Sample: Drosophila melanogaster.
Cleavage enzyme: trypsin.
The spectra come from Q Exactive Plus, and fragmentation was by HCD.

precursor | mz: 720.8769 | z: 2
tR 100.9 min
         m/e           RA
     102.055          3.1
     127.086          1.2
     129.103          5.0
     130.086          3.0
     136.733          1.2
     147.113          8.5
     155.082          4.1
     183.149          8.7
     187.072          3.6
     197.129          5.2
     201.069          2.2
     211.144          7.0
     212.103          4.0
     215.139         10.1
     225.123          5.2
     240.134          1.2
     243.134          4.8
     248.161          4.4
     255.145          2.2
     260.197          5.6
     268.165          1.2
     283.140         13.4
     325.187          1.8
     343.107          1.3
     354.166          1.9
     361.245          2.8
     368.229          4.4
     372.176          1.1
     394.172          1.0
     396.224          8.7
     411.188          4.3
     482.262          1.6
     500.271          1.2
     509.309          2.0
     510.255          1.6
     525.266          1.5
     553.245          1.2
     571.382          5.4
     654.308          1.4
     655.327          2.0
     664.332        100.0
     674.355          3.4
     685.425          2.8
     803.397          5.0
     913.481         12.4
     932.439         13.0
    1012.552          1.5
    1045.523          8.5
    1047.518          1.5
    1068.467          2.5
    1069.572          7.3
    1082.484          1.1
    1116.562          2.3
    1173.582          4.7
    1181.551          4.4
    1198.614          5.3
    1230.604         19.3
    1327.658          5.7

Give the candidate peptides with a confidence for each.
* IPGGAIEESC[Nethylmaleimide]VLK	very strong, 99%

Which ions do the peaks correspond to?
{"102.055": "immonium E", "127.086": "internal-PG-CO", "129.103": "y(1)-H2O", "130.086": "y(1)-NH3", "147.113": "y(1)", "155.082": "internal-PG", "183.149": "a(2)", "211.144": "b(2)", "212.103": "internal-PGG", "215.139": "internal-IE-CO", "225.123": "internal-IE-H2O", "243.134": "internal-IE", "260.197": "y(2)", "268.165": "b(3)", "283.140": "internal-PGGA", "325.187": "b(4)", "354.166": "internal-IEE-H2O", "368.229": "a(5)", "372.176": "internal-IEE", "396.224": "b(5)", "509.309": "b(6)", "525.266": "internal-PGGAIE", "655.327": "y(12)-H2O^2", "664.332": "y(12)^2", "674.355": "y(5)", "803.397": "y(6)", "932.439": "y(7)", "1045.523": "y(8)", "1082.484": "b(10)", "1116.562": "y(9)", "1173.582": "y(10)", "1181.551": "b(11)", "1230.604": "y(11)", "1327.658": "y(12)"}

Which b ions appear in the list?
b2, b3, b4, b5, b6, b10 and b11.